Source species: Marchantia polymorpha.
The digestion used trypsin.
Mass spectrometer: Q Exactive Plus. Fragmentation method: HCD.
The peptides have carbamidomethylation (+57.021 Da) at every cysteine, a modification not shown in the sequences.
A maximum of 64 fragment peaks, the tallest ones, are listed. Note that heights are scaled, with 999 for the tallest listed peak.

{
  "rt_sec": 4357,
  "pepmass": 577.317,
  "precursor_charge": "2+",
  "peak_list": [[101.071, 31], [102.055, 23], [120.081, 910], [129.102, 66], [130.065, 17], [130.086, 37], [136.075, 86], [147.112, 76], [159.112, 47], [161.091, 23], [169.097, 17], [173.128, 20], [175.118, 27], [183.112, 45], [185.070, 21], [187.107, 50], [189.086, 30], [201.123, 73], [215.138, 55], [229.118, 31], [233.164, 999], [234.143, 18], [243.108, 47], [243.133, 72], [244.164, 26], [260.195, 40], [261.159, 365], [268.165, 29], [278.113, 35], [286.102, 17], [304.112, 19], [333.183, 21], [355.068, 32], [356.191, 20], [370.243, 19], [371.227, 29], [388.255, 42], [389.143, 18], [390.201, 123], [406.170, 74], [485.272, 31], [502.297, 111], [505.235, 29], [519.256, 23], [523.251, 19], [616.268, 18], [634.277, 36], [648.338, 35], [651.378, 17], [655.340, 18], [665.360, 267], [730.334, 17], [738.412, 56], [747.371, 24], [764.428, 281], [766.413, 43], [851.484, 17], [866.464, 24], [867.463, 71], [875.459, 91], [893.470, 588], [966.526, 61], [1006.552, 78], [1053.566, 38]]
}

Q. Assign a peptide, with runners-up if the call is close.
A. FLEVYNQLK (high, 99%)

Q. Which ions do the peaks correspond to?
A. 233.16 = a2 | 120.08 = F immonium | 893.47 = y7 | 261.16 = b2 | 764.43 = y6 | 665.36 = y5 | 390.20 = b3 | 502.30 = y4 | 875.46 = y7-18 | 136.08 = Y immonium | 1006.55 = y8 | 147.11 = y1 | 406.17 = internal YNQ | 201.12 = internal EV-28 | 243.13 = internal LE | 129.10 = y1-18 | 215.14 = internal LE-28 | 243.11 = internal NQ | 388.26 = y3 | 260.20 = y2 | 130.09 = y1-17 | 278.11 = internal YN | 648.34 = y5-17 | 101.07 = Q immonium | 485.27 = y4-17 | 229.12 = internal EV | 371.23 = y3-17 | 519.26 = internal YNQL | 102.06 = E immonium | 333.18 = y5^2+ | 356.19 = internal NQL | 370.24 = y3-18